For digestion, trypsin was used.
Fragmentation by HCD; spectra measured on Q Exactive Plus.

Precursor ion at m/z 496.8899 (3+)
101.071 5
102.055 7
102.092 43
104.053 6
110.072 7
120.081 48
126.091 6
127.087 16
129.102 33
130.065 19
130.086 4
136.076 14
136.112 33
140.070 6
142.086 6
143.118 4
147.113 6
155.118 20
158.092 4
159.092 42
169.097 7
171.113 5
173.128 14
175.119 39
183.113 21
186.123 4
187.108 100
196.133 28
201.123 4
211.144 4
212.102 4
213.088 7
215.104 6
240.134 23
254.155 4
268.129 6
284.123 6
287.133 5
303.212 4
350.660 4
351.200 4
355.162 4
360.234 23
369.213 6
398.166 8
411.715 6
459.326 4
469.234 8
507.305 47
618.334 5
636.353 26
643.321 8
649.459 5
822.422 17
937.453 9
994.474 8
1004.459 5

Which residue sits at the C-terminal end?
R, that is, arginine.

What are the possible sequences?
1. DVS(ph)LGDWEFGKR | secure

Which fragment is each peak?
  102.06 Imm-E
  120.08 Imm-F
  143.12 int(LG-CO)
  158.09 y1-NH3
  159.09 Imm-W
  171.11 int(LG)
  175.12 y1
  186.12 int(GK)
  187.11 a2
  215.10 b2
  254.16 y4(2+)
  284.12 b3-H3PO4
  303.21 y2
  360.23 y3
  411.72 y6(2+)
  469.23 y7(2+)
  507.31 y4
  618.33 y5-H2O
  636.35 y5
  822.42 y6
  937.45 y7
  994.47 y8

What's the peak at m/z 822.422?
m/z 822.422 = y6; the last 6 residues (WEFGKR), charge 1+.

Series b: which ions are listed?
b2.

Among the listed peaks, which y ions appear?
y1, y2, y3, y4, y5, y6, y7 and y8.

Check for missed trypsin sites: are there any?
Uncut after K11; total 1.